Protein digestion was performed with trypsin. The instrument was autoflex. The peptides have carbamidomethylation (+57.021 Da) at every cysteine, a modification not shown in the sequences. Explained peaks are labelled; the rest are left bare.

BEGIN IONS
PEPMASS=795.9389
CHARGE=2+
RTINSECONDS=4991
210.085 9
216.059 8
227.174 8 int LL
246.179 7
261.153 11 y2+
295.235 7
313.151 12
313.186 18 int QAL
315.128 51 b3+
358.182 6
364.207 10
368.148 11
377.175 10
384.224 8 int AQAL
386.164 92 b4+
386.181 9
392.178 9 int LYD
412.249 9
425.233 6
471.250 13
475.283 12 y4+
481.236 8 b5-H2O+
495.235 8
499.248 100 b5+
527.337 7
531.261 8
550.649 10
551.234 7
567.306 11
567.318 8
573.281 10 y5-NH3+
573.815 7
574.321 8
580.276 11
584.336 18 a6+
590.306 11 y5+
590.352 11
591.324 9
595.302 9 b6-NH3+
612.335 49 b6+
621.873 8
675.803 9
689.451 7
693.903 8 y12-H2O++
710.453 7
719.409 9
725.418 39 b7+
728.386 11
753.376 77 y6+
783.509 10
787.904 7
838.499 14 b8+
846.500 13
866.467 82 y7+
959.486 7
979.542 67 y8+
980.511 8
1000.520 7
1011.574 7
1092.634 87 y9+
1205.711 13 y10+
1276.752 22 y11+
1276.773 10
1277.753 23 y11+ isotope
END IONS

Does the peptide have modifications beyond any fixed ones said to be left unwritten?
Modifications to report: none.

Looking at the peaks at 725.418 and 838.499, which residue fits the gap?
That is a gap of 113.081, so it matches leucine or isoleucine (L/I) (residue mass 113.084).

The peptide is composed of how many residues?
Peptide length = 14 residues.

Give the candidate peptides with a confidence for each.
1) DAQALLLLYDITNK, very strong

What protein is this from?
Ras-related protein Rab-37 (RAB37, Q96AX2), residues 102 to 115.

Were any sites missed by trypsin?
Zero missed sites.